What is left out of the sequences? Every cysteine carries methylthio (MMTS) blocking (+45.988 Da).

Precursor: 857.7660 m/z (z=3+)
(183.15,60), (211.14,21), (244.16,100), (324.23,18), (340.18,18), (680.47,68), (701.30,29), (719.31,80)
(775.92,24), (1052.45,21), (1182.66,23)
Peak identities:
244.16  y2 +PK
680.47  y6
1182.66  y11
719.31  b6
701.30  b6-H2O
183.15  internal PL-CO
211.14  internal PL
324.23  internal PLL
340.18  internal PLE
Interpretation: M(+15.99)IHSSFPM(+15.99)SPLESNSDVPLLLPK
Match confidence: about even
Observed mass: 2570.276 Da

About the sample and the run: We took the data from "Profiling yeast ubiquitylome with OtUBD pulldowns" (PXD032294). The sample under study is from Saccharomyces cerevisiae. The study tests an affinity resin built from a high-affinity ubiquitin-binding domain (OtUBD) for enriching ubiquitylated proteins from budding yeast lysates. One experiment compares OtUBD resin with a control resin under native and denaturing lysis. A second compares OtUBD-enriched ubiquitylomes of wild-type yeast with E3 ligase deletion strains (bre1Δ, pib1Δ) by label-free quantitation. Conditions of this sample: material: whole cell lysate, affinity pulldown eluate; medium: YPD; time: mid-exponential phase. Proteolysis: trypsin. The measurements were made on Q Exactive.